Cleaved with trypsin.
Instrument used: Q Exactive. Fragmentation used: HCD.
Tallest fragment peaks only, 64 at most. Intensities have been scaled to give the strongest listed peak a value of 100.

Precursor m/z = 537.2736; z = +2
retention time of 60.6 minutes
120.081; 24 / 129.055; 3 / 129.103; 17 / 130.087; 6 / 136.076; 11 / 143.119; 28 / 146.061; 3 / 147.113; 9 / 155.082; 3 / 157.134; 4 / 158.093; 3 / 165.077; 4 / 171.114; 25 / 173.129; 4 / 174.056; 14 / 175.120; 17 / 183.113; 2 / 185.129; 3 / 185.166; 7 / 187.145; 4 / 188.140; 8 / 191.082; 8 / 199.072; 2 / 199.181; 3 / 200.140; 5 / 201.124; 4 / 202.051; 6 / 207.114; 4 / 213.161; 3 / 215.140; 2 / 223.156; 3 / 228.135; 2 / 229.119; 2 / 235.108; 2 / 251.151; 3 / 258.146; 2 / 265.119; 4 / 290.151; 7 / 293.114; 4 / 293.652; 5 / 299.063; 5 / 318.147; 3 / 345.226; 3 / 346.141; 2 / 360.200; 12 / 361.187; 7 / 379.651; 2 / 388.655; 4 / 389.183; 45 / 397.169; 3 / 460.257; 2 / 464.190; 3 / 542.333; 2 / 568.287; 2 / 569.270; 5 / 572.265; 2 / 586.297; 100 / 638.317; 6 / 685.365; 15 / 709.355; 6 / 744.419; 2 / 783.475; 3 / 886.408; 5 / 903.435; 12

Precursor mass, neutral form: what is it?
(m/z − 1.00728) × 2 = 1072.533 Da.

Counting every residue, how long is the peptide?
9 amino acid residues.

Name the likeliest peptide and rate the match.
GLW[Dioxidation]VPEGQR (probable)

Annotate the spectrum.
y1+ = 175.120; y3+ = 360.200; y5+ = 586.297; y5++ = 293.652; y6+ = 685.365; y7+ = 903.435; b2+ = 171.114; b3+ = 389.183; y1-NH3+ = 158.093; y5-H2O+ = 568.287; y5-NH3+ = 569.270; y7-NH3+ = 886.408; a2+ = 143.119; a3+ = 361.187; internal-W[Dioxidation]V-CO = 290.151; internal-W[Dioxidation]V = 318.147